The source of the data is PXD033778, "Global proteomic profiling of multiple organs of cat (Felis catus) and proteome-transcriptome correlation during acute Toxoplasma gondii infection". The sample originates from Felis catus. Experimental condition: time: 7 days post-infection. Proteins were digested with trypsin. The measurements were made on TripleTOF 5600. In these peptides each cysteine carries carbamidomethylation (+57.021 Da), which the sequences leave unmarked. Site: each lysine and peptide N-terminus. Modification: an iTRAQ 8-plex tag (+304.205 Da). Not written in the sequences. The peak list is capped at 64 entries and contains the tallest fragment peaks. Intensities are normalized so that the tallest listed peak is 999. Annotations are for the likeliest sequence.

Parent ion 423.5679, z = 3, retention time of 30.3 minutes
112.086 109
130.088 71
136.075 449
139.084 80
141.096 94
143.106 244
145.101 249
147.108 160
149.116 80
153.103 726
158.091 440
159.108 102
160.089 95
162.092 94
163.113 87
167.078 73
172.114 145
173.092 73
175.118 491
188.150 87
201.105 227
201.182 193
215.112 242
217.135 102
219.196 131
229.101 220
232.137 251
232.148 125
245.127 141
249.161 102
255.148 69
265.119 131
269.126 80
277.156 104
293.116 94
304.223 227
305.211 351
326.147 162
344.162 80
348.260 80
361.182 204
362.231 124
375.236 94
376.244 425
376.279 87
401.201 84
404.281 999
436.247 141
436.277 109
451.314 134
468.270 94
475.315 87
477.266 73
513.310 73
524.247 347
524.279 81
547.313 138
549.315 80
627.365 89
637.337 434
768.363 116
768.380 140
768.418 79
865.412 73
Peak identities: {"y1": 175.12, "y2": 232.14, "y3": 361.18, "y4": 524.25, "y5": 637.34, "y6": 768.36, "y7": 865.41, "b1": 404.28, "y1-NH3": 158.09, "y2-NH3": 215.11, "y3-NH3": 344.16, "a1": 376.28, "immonium R-NH3": 112.09, "immonium Y": 136.08, "cleaved tag": 305.21}
Ranked matches:
1. VPMIYEGR (prob. 0.99)
PTMs: only the fixed ones
Explained intensity: 41%
Backbone bonds with an ion: 7 of 7
Species: Felis catus
Order taken from the database: none